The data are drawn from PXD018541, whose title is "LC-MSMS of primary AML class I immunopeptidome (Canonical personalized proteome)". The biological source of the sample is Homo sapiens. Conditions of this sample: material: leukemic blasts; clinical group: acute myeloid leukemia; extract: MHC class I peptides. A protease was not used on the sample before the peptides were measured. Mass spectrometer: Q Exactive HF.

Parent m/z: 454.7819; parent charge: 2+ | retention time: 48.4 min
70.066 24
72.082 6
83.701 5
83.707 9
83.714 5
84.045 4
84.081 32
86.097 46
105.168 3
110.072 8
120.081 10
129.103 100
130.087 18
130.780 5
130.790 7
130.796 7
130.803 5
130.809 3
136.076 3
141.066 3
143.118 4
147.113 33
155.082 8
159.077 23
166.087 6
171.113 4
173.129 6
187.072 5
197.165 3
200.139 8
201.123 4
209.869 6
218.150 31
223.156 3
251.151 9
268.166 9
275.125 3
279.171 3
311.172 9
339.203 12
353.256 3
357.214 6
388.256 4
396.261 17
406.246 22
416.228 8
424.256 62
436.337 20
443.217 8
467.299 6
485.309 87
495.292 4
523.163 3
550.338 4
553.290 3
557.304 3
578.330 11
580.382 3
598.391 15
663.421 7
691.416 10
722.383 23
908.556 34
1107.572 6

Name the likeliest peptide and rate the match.
[-17.0265]-QAKLPGIAK
Probability correct: 99%

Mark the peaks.
y(1)-H2O: 129.103
y(5): 485.309
b(4): 424.256
imm(L/I): 86.097
precursor: 908.556
y(1): 147.113
imm(K-NH3): 84.081
y(2): 218.150
imm(P): 70.066
b(4)-H2O: 406.246
y(1)-NH3: 130.087
a(4): 396.261
y(6): 598.391
internal PGIA: 339.203
b(6): 578.330
b(7): 691.416
internal LPG: 268.166
b(3): 311.172
y(2)-H2O: 200.139
a(2): 155.082
a(7): 663.421
internal GI: 171.113
internal GI-CO: 143.118
a(6): 550.338
y(2)-NH3: 201.123
y(4): 388.256
a(1): 84.045

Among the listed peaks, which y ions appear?
y1, y2, y4, y5 and y6.